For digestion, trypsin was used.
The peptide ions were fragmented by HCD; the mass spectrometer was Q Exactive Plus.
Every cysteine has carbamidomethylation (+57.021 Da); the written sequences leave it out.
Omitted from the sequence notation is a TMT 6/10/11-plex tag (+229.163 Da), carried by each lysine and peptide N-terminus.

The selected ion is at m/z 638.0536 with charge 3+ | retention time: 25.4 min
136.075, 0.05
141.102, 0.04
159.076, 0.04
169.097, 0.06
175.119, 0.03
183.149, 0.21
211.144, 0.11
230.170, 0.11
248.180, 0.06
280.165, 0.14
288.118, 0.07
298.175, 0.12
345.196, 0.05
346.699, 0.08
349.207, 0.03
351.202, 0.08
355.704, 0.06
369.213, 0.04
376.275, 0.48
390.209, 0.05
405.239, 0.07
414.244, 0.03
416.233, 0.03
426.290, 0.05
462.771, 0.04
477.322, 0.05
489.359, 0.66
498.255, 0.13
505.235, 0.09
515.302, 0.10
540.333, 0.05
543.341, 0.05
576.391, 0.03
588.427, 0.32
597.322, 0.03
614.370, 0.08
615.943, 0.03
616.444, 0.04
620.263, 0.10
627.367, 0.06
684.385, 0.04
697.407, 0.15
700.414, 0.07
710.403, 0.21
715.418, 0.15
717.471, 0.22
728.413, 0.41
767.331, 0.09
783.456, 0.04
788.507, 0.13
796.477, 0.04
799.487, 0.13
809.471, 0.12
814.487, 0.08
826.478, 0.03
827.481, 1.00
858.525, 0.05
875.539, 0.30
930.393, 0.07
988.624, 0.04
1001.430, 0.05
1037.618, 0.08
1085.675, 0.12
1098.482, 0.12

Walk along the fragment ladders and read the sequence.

Neutral mass 1911.139 Da (precursor m/z 638.0536, 3+).

y series, C-terminal residue first, counted from water plus a proton (19.018):
y1 376.275: +357.257 = K(+229.16)
y2 489.359: +113.084 = L/I
y3 588.427: +99.068 = V
y4 717.471: +129.044 = E
y5 788.507: +71.036 = A
y6 875.539: +87.032 = S
y7 988.624: +113.085 = L/I
y8 1085.675: +97.051 = P
Remaining mass between the last y ion and MH+: 826.47 = unidentified residues

Here is the b series, read from the N-terminus and starting from a proton (1.007):
b2 426.290: +425.283 = tentatively P + V, after taking off the terminal +229.16, order unknown
b3 540.333: +114.043 = N
b4 627.367: +87.034 = S
b5 728.413: +101.046 = T
b6 827.481: +99.068 = V
b8 1037.618: +210.137 = tentatively L/I + P, order unknown

Reading, N- to C-terminus: <425.283>NSTVPLSAEVLK (unresolved stretches are given as masses). Mass does not tell L from I, so L stands for either.

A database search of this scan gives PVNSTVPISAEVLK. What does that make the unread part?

425.283: (+229.16)-PV, 425.284 by calculation
Calculated mass 1911.145 Da; observed 1911.139 Da.

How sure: 99%
Labelled peaks:
ion	m/z
y1	376.275
y2	489.359
y3	588.427
y4	717.471
y5	788.507
y6	875.539
y7	988.624
y8	1085.675
y8++	543.341
b2	426.290
b3	540.333
b4	627.367
b5	728.413
b6	827.481
b8	1037.618
b5-H2O	710.403
b6-H2O	809.471
a5	700.414
a6	799.487
int(SA)	159.076
int(PI-CO)	183.149
int(PI)	211.144
int(TVP-H2O)	280.165
int(SAE)	288.118
int(TVP)	298.175
int(PISA)	369.213
int(PISAE)	498.255
int(PISAEV)	597.322
tag ion	230.170